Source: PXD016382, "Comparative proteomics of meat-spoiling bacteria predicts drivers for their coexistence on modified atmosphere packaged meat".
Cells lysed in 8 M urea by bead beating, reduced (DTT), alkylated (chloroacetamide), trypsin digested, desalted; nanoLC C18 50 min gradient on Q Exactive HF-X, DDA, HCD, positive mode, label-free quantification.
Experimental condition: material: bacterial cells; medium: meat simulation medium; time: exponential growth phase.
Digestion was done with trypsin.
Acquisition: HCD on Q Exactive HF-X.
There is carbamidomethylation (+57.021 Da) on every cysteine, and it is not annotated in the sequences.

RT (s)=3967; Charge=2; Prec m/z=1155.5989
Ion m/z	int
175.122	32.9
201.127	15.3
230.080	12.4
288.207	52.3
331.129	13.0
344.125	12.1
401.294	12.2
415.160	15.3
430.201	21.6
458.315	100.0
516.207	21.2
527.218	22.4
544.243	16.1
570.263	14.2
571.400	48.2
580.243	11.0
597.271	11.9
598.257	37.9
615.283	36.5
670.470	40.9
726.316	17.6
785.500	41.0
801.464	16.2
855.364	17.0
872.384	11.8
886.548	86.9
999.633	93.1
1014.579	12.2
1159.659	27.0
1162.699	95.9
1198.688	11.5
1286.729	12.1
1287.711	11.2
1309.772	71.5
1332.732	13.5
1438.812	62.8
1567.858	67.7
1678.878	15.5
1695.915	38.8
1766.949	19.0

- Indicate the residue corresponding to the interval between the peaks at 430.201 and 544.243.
  The gap comes to 114.042. The residue that fits is asparagine (N), residue mass 114.043.

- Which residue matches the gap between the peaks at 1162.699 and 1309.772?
  Gap 147.073: phenylalanine (F), residue mass 147.068.

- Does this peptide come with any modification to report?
  No, none to report.

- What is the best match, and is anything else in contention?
  VTNDNAQEEFYLTDVIGILR [confident, 99%]

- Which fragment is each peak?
  y4	458.315
y10	1162.699
y9	999.633
y8	886.548
y11	1309.772
y13	1567.858
y12	1438.812
y2	288.207
y5	571.400
y7	785.500
y6	670.470
y14	1695.915
b6-NH3	598.257
b6	615.283
y1	175.122
b5-NH3	527.218
b4	430.201
y15	1766.949
b7-NH3	726.316
b8-NH3	855.364
b5	544.243
y14-NH3	1678.878
NDNA internal	415.160
b2	201.127
TND internal	331.129
ND internal	230.080
y3	401.294
NDN internal	344.125
b6-H2O	597.271
b8	872.384

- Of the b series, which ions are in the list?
  b2, b4, b5, b6 and b8.